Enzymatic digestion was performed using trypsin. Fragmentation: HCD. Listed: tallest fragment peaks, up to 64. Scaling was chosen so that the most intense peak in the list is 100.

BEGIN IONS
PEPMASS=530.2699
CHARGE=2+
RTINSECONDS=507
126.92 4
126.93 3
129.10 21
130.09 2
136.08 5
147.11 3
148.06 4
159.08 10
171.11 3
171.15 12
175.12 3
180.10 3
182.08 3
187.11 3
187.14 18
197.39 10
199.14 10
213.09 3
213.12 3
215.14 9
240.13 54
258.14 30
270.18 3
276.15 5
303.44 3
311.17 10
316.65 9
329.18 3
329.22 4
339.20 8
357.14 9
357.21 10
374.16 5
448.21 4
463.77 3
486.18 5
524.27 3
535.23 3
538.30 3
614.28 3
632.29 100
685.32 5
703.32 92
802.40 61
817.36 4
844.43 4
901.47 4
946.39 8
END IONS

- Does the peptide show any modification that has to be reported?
  No reportable modification.

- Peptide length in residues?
  11 residues in total.

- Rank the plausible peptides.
  * ASVVAPSGDEK	0.99

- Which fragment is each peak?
  632.29 y6, 703.32 y7, 802.40 y8, 240.13 b3-H2O, 258.14 b3, 129.10 y1-H2O, 171.15 internal-VV-CO, 199.14 internal-VV, 159.08 b2, 357.21 b4, 316.65 y6 2+, 357.14 internal-PSGD, 339.20 b4-H2O, 276.15 y2, 486.18 internal-PSGDE, 685.32 y7-H2O, 374.16 y3-NH3, 329.22 a4, 901.47 y9, 448.21 y4, 614.28 y6-H2O, 147.11 y1, 535.23 y5, 187.11 internal-SV, 270.18 internal-VVA, 171.11 internal-VA, 130.09 y1-NH3

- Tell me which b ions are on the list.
  b2, b3 and b4.

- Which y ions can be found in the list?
  y1, y2, y4, y5, y6, y7, y8 and y9.

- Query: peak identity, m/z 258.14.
  The m/z 258.14 peak is b3, meaning the first 3 residues (ASV), charge 1+.

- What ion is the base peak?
  The peak at m/z 632.29 is assigned to y6, which represents the last 6 residues (PSGDEK), charge 1+.